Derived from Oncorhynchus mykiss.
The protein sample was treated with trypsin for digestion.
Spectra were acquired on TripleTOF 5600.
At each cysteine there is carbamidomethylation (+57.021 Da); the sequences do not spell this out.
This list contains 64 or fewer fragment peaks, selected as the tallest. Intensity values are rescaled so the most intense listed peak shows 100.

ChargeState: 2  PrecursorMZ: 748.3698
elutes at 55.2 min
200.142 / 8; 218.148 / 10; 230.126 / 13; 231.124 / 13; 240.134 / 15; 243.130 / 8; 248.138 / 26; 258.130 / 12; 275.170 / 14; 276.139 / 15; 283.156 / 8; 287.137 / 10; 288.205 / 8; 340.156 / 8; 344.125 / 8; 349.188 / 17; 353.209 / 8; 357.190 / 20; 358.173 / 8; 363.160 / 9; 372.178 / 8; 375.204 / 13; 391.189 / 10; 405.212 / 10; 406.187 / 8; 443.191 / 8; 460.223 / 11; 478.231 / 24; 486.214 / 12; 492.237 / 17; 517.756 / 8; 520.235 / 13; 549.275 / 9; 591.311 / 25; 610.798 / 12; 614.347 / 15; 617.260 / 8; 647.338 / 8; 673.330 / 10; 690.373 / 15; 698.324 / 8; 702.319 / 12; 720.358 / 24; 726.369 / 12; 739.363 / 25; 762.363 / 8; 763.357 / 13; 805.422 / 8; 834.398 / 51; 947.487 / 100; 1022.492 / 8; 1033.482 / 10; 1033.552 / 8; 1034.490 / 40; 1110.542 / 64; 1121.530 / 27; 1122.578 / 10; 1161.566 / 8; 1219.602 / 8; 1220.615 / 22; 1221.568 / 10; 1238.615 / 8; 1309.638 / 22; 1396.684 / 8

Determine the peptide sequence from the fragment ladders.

Precursor neutral mass is 1494.725 Da (m/z 748.3698, charge state 2+).

y series read C-terminus first; origin at water plus a proton (19.018):
y2 218.148: +199.130 = tentatively A + K, order unknown
y3 349.188: +131.040 = M
y4 478.231: +129.043 = E
y5 591.311: +113.080 = L/I
y6 720.358: +129.047 = E
y7 834.398: +114.040 = N
y8 947.487: +113.089 = L/I
y9 1110.542: +163.055 = Y
y10 1238.615: +128.073 = Q
y11 1309.638: +71.023 = A
y12 1396.684: +87.046 = S
Last y ion to whole peptide (MH+): 99.05 = V

These singly charged ions give only part of the sequence: VSAQYLNELEM(199.130 Da). Each L may be isoleucine.

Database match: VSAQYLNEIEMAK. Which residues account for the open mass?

Gap 199.130 -> AK (199.132)
The peptide's calculated mass is 1494.739 Da.

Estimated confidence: fairly high, 90%
Interpreted peaks: y2 at 218.15 | y3 at 349.19 | y4 at 478.23 | y5 at 591.31 | y6 at 720.36 | y7 at 834.40 | y8 at 947.49 | y9 at 1110.54 | y10 at 1238.62 | y11 at 1309.64 | y12 at 1396.68 | y4-H2O at 460.22 | y10-NH3 at 1221.57 | y10-H2O^2+ at 610.80 | b3-H2O at 240.13 | precursor-H2O^2+ at 739.36 | internal-EIE at 372.18 | internal-QYL at 405.21 | internal-NEIE at 486.21 | internal-YLNE at 520.24